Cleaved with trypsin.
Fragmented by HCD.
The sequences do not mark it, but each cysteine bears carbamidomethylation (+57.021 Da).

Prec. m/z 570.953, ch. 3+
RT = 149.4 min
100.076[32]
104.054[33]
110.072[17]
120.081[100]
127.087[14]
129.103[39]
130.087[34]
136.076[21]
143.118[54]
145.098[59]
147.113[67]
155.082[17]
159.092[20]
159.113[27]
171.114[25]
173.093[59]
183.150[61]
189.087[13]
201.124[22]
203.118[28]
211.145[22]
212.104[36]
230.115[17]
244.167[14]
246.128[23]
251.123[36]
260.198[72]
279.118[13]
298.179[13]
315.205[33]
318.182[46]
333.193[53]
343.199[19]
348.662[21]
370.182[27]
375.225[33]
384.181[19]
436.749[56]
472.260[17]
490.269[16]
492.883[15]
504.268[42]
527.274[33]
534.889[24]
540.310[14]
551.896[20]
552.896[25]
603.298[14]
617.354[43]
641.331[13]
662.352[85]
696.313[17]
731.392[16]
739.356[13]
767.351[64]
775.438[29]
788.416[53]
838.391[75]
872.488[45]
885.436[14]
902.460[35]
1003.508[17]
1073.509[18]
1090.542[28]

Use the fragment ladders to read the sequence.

At charge 3+, a precursor m/z of 570.953 gives a neutral mass of 1709.837 Da.

y ladder, read from the C-terminal end, beginning with water plus a proton (19.018):
y1 147.113: +128.095 = K
y2 260.198: +113.085 = L/I
y3 375.225: +115.027 = D
y4 504.268: +129.043 = E
y5 617.354: +113.086 = L/I
y6 731.392: +114.038 = N
y7 788.416: +57.024 = G
y8 902.460: +114.044 = N
y9 1003.508: +101.048 = T
y10 1090.542: +87.034 = S
The last y ion falls 620.30 short of MH+, which corresponds to a gap that this step does not resolve

For the b series, read from the N-terminus and start from a proton (1.007):
b2 173.093: +172.086 = a mass that would fit A + T
b3 230.115: +57.022 = G
b4 343.199: +113.084 = L/I
b5 490.269: +147.070 = F

Across the two ladders, b 490.269 to the complement of y 1090.542: 131.04 = M

These steps get as far as (172.086 Da)GLFMSTNGNLEDLK, leaving the gaps open. L = Leu or Ile.

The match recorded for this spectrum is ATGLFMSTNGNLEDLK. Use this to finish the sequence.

Gap 172.086 -> AT (172.085)
Peptide mass: 1709.829 Da (calculated).

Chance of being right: 0.99
Interpreted peaks:
147.113	y1 +K
260.198	y2 +L
375.225	y3 +D
504.268	y4 +E
617.354	y5 +L
731.392	y6 +N
788.416	y7 +G
902.460	y8 +N
1003.508	y9 +T
1090.542	y10 +S
173.093	b2 +AT
230.115	b3 +G
343.199	b4 +L
490.269	b5 +F
129.103	y1-H2O
130.087	y1-NH3
885.436	y8-NH3
1073.509	y10-NH3
155.082	b2-H2O
212.104	b3-H2O
472.260	b5-H2O
603.298	b6-H2O
145.098	a2
315.205	a4
143.118	internal GL-CO
171.114	internal GL
189.087	internal ST
251.123	internal FM-CO
279.118	internal FM
318.182	internal GLF
104.054	immonium M
120.081	immonium F
Looks chimeric with: CLIHDGAAPISLEWK (3+, m/z 570.63): y2 333.193, y5 662.352, b6 696.313, b7 767.351, y6 775.438, b8 838.391, y7 872.488